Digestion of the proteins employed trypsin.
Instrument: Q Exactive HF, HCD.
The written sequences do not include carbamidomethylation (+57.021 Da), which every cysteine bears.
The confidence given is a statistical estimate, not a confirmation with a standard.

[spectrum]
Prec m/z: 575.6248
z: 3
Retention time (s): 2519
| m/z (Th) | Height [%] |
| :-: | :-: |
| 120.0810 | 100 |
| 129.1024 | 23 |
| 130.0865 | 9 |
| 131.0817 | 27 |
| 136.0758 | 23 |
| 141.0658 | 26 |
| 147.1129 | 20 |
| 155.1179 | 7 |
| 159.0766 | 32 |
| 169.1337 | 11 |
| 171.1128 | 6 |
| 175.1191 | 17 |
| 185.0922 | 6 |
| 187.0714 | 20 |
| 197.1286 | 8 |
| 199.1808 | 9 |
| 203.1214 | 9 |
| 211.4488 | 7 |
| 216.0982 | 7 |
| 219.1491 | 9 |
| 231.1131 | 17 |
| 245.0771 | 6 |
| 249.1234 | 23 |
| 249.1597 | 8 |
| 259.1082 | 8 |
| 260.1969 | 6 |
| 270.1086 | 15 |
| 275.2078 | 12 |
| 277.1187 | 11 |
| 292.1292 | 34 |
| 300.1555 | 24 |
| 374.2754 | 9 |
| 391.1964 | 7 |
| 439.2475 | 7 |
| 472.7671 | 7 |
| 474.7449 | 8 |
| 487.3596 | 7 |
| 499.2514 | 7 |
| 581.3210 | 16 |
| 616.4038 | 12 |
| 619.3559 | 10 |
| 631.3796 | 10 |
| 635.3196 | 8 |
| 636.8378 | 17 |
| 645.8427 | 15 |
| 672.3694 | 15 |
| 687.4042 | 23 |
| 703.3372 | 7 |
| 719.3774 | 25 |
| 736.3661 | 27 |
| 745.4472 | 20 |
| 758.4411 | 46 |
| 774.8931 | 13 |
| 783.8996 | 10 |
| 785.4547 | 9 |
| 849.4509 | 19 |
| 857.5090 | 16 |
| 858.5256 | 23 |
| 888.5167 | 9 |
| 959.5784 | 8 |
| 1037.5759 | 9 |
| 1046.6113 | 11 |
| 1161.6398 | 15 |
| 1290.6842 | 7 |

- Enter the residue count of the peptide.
  Residue count: 15.

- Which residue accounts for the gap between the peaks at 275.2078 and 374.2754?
  The gap is 99.0676, which matches valine (V), residue mass 99.0684.

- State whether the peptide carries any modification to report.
  Yes: deamidation on N6.

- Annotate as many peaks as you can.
  147.1129 [y1 +K]; 275.2078 [y2 +K]; 374.2754 [y3 +V]; 487.3596 [y4 +I]; 616.4038 [y5 +E]; 745.4472 [y6 +E]; 858.5256 [y7 +L]; 959.5784 [y8 +T]; 1046.6113 [y9 +S]; 1161.6398 [y10 +N[+0.9840]]; 581.3210 [y10²⁺]; 1290.6842 [y11 +E]; 645.8427 [y11²⁺]; 719.3774 [y12²⁺ +F]; 783.8996 [y13²⁺ +E]; 159.0766 [b2 +GT]; 129.1024 [y1-H2O]; 130.0865 [y1-NH3]; 636.8378 [y11-H2O²⁺]; 774.8931 [y13-H2O²⁺]; 141.0658 [b2-H2O]; 270.1086 [b3-H2O]; 131.0817 [a2]; 245.0771 [int(EN[+0.9840])]; 249.1234 [int(EF-CO)]; 259.1082 [int(EF-H2O)]; 277.1187 [int(EF)]; 120.0810 [imm F]

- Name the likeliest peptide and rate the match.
    GTEFEN[+0.9840]STLEEIVKK (near certain)

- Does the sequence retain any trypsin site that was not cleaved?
  1 altogether: after K14.

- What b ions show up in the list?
  b2.

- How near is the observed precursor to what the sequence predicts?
  Error +0.6 ppm vs. calculated m/z 575.6245.

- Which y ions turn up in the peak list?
  y1, y2, y3, y4, y5, y6, y7, y8, y9, y10, y11, y12 and y13.